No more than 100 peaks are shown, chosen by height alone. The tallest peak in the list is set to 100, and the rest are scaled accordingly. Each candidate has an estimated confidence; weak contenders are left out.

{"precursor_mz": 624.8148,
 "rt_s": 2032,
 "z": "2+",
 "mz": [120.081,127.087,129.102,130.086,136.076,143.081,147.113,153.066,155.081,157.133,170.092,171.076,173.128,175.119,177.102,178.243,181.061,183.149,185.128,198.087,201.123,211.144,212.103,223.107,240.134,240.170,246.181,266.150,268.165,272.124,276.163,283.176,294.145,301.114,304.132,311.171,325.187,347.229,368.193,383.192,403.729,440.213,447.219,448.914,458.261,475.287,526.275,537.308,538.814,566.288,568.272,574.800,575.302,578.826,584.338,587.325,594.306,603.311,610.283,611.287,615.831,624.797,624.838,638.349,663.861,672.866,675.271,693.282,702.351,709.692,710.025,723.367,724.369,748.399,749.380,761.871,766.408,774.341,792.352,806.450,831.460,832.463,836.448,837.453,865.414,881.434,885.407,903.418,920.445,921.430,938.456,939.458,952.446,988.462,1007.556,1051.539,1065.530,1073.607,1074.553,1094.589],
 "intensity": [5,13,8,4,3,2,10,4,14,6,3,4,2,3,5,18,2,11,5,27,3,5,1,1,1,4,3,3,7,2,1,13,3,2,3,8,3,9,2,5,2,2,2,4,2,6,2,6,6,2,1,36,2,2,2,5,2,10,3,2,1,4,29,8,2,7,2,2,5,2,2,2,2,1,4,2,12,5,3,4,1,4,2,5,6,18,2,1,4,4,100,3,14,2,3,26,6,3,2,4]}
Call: [Carbamyl]-GPLGDQYQTVK, probability 80%
Observed mass: 1247.615 Da
Annotation: 938.456 -> y8, 574.800 -> y10²⁺, 198.087 -> b2, 1051.539 -> y9, 881.434 -> y7, 283.176 -> a3, 766.408 -> y6, 183.149 -> PL-CO internal, 147.113 -> y1, 347.229 -> y3, 638.349 -> y5, 311.171 -> b3, 129.102 -> y1-H2O, 268.165 -> PLG internal, 475.287 -> y4, 383.192 -> PLGD internal, 211.144 -> PL internal, 774.341 -> b7, 749.380 -> y6-NH3, 921.430 -> y8-NH3, 920.445 -> y8-H2O, 130.086 -> y1-NH3, 246.181 -> y2, 201.123 -> TV internal, 136.076 -> imm. Y, 170.092 -> a2, 939.458 -> y8+i, 301.114 -> GDQ internal, 173.128 -> TV-CO internal, 566.288 -> y10-NH3²⁺, 526.275 -> y9²⁺, 458.261 -> y4-NH3, 368.193 -> b4, 575.302 -> y10²⁺+i, 748.399 -> y6-H2O

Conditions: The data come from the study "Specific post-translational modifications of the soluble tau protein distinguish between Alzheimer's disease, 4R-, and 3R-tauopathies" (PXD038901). Sampled organism(s): Homo sapiens. Sample details: material: post mortem brain cortex. The protease used was trypsin. Run on Orbitrap Fusion Lumos, fragmented with HCD.